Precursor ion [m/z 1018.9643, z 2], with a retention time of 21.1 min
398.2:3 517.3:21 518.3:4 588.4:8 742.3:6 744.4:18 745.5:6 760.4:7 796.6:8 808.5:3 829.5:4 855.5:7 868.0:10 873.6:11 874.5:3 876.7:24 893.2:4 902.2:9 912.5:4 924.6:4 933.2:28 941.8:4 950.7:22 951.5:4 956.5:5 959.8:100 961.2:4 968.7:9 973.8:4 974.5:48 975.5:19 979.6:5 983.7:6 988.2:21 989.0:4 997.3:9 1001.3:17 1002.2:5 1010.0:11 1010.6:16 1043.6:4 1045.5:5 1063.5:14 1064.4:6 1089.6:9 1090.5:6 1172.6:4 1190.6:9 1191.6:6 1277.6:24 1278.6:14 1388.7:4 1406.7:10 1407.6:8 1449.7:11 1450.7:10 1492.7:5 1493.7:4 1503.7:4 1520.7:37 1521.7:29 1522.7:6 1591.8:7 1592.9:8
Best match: ATLC(cam)GQESTDTERAPGKDT (prob. 99%)
PTMs: carbamidomethylation on C4
Matched intensity: 78%
Bond coverage: 15 of 18
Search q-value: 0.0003
Protein: Mannan-binding lectin serine protease 2 (MASP2, O00187)
Precursor neutral mass: 2035.914 Da
Specificity: one end was not made by the enzyme
Residues whose order the peaks leave open: G5-Q6, P15-K17
Annotation:
b18 2+: 959.8
y9: 974.5
b14: 1520.7
b14 13C: 1521.7
y17 2+: 933.2
y16 2+: 876.7
y12: 1277.6
y5: 517.3
y9 13C: 975.5
y7: 744.4
y12 13C: 1278.6
b10: 1063.5
b13: 1449.7
y8: 873.6
precursor-H2O 2+: 1010.0
y13: 1406.7
b13 13C: 1450.7
b17 2+: 902.2
y11: 1190.6
y10: 1089.6
y15 2+: 796.6
y6: 588.4
y13 13C: 1407.6
y15 13C: 1592.9
y15: 1591.8
b7: 760.4
y8-H2O: 855.5
b10 13C: 1064.4
b7-H2O: 742.3
y18 2+: 983.7
y11 13C: 1191.6
y7 13C: 745.5
y10 13C: 1090.5
a14: 1492.7
y9-H2O: 956.5
b10-H2O: 1045.5
y11-H2O: 1172.6
b14-NH3: 1503.7
b8-H2O: 829.5
y5 13C: 518.3
y13-H2O: 1388.7
y8 13C: 874.5

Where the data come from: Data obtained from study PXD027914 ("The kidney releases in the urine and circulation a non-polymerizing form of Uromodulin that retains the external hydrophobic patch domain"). The sample was obtained from Homo sapiens. The sample: method: Orbitrap Fusion Lumos, chymotrypsin digest, CID. Cleaved with chymotrypsin. Dissociation method: CID. Low-resolution MS/MS; allow 0.5 m/z on fragment masses.